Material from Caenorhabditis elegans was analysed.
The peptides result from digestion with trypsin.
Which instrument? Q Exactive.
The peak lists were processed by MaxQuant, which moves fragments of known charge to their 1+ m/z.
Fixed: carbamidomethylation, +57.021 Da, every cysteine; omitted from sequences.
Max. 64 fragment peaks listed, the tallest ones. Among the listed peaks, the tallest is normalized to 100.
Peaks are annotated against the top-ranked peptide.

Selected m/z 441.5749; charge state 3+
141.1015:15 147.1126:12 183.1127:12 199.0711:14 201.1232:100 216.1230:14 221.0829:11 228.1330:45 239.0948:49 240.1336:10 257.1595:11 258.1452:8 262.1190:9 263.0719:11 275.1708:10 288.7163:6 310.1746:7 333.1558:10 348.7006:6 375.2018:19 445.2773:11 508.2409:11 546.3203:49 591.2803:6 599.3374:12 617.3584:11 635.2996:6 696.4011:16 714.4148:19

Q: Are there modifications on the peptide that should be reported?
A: No, there is none to report.

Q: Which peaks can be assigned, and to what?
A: y1+ 147.11 | b2+ 228.13 | y2-H2O+ 257.16 | y2-NH3+ 258.15 | y2+ 275.17 | internal NFA 333.16 | y7-H2O++ 348.70 | b3+ 375.20 | y4+ 445.28 | y5+ 546.32 | y6+ 617.36 | y7-H2O+ 696.40 | y7+ 714.41

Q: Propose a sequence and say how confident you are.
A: LNFAYPATGLQK
Estimated probability: 99%

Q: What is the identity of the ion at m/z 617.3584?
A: The signal at m/z 617.3584 is annotated y6+: the last 6 residues (ATGLQK), charge 1+.

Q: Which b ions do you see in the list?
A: b2 and b3.

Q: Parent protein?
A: Small ribosomal subunit protein eS6 (rps-6, Q9NEN6), residues 3 to 14.

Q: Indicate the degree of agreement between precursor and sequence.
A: m/z (calc) = 441.5750; error = -0.1 ppm.